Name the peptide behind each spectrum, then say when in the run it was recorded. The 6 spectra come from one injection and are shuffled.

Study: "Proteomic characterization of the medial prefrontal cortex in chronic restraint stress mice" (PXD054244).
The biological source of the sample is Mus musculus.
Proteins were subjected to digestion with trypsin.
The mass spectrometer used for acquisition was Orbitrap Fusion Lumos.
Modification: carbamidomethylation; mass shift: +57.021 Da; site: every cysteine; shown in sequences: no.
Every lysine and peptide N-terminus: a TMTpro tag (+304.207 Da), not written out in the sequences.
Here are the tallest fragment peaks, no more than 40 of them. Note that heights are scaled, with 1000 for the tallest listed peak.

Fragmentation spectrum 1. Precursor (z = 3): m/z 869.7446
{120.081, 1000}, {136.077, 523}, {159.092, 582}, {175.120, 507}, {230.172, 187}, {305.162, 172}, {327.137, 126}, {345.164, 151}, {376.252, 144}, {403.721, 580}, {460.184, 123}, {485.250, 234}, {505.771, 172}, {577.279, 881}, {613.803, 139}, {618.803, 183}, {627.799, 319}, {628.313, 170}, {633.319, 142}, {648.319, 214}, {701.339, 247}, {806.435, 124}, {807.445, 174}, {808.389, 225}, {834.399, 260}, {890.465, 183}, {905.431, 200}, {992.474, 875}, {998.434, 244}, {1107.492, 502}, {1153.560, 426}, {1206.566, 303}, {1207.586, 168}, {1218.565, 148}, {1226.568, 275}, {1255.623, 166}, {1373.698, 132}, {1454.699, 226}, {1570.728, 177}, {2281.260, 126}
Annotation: 120.08 is immonium F; 577.28 is b7 2+; 992.47 is y7; 159.09 is immonium W; 403.72 is b4 2+; 136.08 is immonium Y; 175.12 is y1; 1107.49 is y8; 1153.56 is b7; 627.80 is b8 2+; 1206.57 is y9; 834.40 is y5; 701.34 is b9 2+; 485.25 is y3; 1454.70 is y11; 808.39 is b11 2+; 648.32 is y4; 905.43 is y6; 890.47 is b5-NH3; 618.80 is b8-H2O 2+; 305.16 is y2-NH3; 327.14 is int(YY); 806.44 is b4; 460.18 is int(DSAW)
Call: RETDTMDTFVDSAWYYFR (confident)
RT (min): 57.8

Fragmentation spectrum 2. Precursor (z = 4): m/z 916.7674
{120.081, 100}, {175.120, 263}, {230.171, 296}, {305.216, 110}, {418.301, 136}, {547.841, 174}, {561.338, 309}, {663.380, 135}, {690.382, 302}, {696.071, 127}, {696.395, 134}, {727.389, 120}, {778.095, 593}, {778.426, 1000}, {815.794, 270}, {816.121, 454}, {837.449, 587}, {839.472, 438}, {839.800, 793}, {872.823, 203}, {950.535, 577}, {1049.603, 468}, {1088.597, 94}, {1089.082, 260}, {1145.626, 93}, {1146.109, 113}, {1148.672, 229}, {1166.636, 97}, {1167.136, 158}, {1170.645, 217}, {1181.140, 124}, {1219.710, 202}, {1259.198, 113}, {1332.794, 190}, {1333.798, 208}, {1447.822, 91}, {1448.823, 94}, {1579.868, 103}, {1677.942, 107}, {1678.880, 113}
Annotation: 778.43 is b12 3+ M+1; 778.10 is b12 3+; 837.45 is y7; 950.54 is y8; 1049.60 is y9; 816.12 is b13 3+ M+1; 839.47 is y15 2+; 561.34 is y5; 690.38 is y6; 815.79 is b13 3+; 175.12 is y1; 1148.67 is y10; 1333.80 is y12 M+1; 1219.71 is y11; 1332.79 is y12; 547.84 is b4 2+; 1167.14 is b12 2+ M+1; 418.30 is b1; 696.07 is b10 3+; 727.39 is b7 2+; 305.22 is tag ion; 1677.94 is y15; 120.08 is immonium F; 1166.64 is b12 2+; 1448.82 is y13 M+1; 1447.82 is y13
Call: IKEDEDDKTVMDLAVVLFETATLR (confident)
RT (min): 60.3

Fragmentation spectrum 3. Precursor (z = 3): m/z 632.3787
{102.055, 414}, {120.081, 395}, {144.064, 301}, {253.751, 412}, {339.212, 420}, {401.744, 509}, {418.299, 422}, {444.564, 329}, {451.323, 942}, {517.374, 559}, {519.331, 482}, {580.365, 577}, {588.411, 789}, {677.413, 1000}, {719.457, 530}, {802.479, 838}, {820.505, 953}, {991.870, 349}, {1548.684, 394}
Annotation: 677.41 is y3; 820.51 is b5; 451.32 is y1; 802.48 is b5-H2O; 588.41 is b3; 580.37 is y2; 517.37 is b2; 719.46 is b4; 418.30 is b1; 339.21 is y3 2+; 102.06 is immonium E
Call: LVAMTIVGEPEK (confident)
RT (min): 47.3

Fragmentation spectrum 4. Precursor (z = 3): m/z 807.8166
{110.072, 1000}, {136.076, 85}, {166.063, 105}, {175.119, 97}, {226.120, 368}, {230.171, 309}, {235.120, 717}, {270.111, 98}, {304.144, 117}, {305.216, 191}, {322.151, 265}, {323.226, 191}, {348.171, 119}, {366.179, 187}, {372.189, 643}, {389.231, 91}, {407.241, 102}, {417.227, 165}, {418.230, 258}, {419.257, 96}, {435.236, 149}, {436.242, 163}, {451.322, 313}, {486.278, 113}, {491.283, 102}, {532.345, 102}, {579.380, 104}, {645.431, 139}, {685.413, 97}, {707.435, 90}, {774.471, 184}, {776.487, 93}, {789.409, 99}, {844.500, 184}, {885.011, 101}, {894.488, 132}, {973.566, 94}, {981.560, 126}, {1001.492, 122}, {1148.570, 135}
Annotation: 110.07 is immonium H; 451.32 is y1; 305.22 is tag ion; 844.50 is y4; 774.47 is b4; 645.43 is b3; 981.56 is y5; 579.38 is y2; 532.35 is b2; 491.28 is y5 2+; 419.26 is b1; 973.57 is b6; 707.44 is y3
Call: NLLEAQQLLLHHQQK (confident)
RT (min): 40.3

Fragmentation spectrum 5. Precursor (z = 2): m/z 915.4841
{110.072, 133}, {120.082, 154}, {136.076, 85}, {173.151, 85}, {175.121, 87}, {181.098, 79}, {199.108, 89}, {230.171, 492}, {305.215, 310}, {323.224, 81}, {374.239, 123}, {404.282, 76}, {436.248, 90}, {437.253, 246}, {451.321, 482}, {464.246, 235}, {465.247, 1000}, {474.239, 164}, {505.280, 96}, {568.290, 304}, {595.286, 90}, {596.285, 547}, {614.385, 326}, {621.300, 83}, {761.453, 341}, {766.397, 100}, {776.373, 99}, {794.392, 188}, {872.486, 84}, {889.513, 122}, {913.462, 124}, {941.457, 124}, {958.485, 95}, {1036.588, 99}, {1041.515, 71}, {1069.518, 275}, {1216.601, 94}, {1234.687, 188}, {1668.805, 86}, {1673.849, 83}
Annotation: 465.25 is b1; 596.29 is b2; 451.32 is y1; 761.45 is y3; 614.39 is y2; 305.22 is tag ion; 568.29 is a2; 1069.52 is b6; 437.25 is a1; 1234.69 is y7; 794.39 is b4; 474.24 is int(PTFQ); 120.08 is immonium F; 941.46 is b5; 913.46 is a5; 889.51 is y4; 766.40 is a4; 776.37 is b4-H2O; 1036.59 is y5; 199.11 is int(PT); 136.08 is immonium Y; 872.49 is y4-NH3; 181.10 is int(PT-H2O)
Call: CMPTFQFYK (confident)
RT (min): 47.8

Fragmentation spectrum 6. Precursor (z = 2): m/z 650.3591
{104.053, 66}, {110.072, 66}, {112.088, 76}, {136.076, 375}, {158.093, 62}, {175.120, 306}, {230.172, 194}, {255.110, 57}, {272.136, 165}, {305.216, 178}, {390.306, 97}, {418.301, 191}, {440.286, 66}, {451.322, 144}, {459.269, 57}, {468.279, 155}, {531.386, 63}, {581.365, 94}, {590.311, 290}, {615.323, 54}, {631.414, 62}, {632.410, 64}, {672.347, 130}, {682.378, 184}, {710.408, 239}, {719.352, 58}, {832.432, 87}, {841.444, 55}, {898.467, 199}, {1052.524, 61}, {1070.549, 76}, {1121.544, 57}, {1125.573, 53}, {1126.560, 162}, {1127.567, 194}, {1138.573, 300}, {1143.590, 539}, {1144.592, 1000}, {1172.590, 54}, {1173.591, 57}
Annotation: 136.08 is immonium Y; 175.12 is y1; 590.31 is y5; 710.41 is b3; 898.47 is b5; 305.22 is tag ion; 272.14 is y2-NH3; 468.28 is b1; 581.37 is b2; 832.43 is y7; 112.09 is immonium R-NH3; 104.05 is immonium M; 440.29 is a1; 158.09 is y1-NH3; 719.35 is y6; 459.27 is y4; 841.44 is b4
Call: YLEMGINR (confident)
RT (min): 38.0